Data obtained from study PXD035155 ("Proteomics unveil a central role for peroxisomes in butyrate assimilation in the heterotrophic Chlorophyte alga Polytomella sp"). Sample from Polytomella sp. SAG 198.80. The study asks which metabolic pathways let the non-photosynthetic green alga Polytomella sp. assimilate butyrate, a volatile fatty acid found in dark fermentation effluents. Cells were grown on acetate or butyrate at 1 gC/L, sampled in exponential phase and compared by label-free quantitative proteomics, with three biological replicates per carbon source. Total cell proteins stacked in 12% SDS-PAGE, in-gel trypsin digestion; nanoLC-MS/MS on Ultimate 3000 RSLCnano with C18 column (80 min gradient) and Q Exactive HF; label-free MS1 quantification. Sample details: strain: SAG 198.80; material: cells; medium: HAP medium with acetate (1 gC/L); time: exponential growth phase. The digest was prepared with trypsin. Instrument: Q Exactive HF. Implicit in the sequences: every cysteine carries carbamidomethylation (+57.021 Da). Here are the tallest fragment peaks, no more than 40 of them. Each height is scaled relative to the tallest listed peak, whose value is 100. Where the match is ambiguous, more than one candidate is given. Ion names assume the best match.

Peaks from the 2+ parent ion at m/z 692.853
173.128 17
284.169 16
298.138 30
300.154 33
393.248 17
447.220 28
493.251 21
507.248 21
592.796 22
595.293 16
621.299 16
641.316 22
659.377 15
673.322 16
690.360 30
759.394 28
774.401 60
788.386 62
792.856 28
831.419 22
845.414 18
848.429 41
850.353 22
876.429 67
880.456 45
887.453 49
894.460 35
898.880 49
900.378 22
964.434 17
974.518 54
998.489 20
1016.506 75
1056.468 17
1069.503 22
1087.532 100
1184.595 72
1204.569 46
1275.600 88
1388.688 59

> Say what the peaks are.
284.169 = y(2) +HK, 641.316 = y(5) +ELD, 788.386 = y(6) +F, 887.453 = y(7) +V, 1087.532 = y(9) +AE, 1184.595 = y(10) +P, 592.796 = y(10)²⁺, 998.489 = y(8)-H2O, 173.128 = a(2), 298.138 = PAE internal, 300.154 = AEV internal, 447.220 = AEVF internal

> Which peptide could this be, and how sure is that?
1) SLPAEVFELDHK | near certain, 99%
Looks chimeric with: DTVCIVLADDTVDENKIR/3 at m/z 692.68, with 659.377 = y(5), 774.401 = y(6), 974.518 = y(8), 1204.569 = y(10), 1275.600 = y(11), 1388.688 = y(12)